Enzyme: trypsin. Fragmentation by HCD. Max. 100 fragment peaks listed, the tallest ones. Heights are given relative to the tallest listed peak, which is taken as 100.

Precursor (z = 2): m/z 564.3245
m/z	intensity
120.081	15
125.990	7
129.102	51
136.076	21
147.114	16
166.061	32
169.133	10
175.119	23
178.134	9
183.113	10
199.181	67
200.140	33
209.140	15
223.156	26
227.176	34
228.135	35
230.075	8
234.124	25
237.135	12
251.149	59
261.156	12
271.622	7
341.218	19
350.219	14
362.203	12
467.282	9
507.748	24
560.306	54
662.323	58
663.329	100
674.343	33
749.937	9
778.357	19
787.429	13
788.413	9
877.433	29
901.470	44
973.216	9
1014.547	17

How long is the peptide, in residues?
Residues: 10.

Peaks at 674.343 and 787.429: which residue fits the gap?
The step is 113.086; leucine or isoleucine (L/I) has residue mass 113.084 and matches it.

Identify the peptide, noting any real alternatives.
ILNINPTTNK
Certainty: 99%

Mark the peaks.
199.181 is a2, 560.306 is y5, 129.102 is y1-H2O, 901.470 is y8, 227.176 is b2, 674.343 is y6, 341.218 is b3, 1014.547 is y9, 147.114 is y1, 787.429 is y7, 362.203 is y3, 261.156 is y2